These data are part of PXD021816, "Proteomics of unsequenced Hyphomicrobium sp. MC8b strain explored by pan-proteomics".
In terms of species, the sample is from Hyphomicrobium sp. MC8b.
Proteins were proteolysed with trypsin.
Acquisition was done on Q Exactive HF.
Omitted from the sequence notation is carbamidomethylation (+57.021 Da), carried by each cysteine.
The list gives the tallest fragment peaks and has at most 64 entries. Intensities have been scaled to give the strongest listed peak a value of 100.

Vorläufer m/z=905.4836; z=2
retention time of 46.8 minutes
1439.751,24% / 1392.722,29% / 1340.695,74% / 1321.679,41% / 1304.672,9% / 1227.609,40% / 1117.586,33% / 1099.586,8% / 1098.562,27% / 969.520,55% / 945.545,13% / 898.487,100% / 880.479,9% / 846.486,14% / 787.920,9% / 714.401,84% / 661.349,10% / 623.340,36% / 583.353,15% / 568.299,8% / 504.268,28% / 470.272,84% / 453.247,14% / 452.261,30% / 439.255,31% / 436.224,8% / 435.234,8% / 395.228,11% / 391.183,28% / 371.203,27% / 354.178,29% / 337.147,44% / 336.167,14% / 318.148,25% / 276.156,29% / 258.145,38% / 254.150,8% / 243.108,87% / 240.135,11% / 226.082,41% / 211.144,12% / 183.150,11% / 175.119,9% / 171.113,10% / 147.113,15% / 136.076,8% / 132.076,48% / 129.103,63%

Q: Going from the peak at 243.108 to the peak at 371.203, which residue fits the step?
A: Between the peaks lies a gap of 128.095, matching lysine (K), for which the residue mass is 128.095.

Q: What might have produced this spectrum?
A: NQKVLEEAPSPLLDEK
ID confidence: 99%

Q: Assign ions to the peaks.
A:
y8+: 898.487
b2+: 243.108
b4+: 470.272
y6+: 714.401
y12+: 1340.695
y1-H2O+: 129.103
y9+: 969.520
b2-NH3+: 226.082
y11+: 1227.609
y2-H2O+: 258.145
int PSPLLD: 623.340
int PLLD: 439.255
b4-H2O+: 452.261
y2+: 276.156
b3-NH3+: 354.178
y4+: 504.268
y3+: 391.183
b3+: 371.203
y10+: 1098.562
y13+: 1439.751
y1+: 147.113
b5+: 583.353
b4-NH3+: 453.247
int PL: 211.144
int PSPL: 395.228
int PL-CO: 183.150
y8-H2O+: 880.479
int PLLDE: 568.299

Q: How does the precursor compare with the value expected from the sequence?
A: The calculated m/z equals 905.4833; accordingly, the error equals +0.4 ppm.

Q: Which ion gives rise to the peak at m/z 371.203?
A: The signal at m/z 371.203 corresponds to b3+, namely the first 3 residues (NQK), charge 1+.

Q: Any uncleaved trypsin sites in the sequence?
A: 1 (after K3).

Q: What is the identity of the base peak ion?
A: Ion y8+ is the peak at m/z 898.487: the last 8 residues (PSPLLDEK), charge 1+.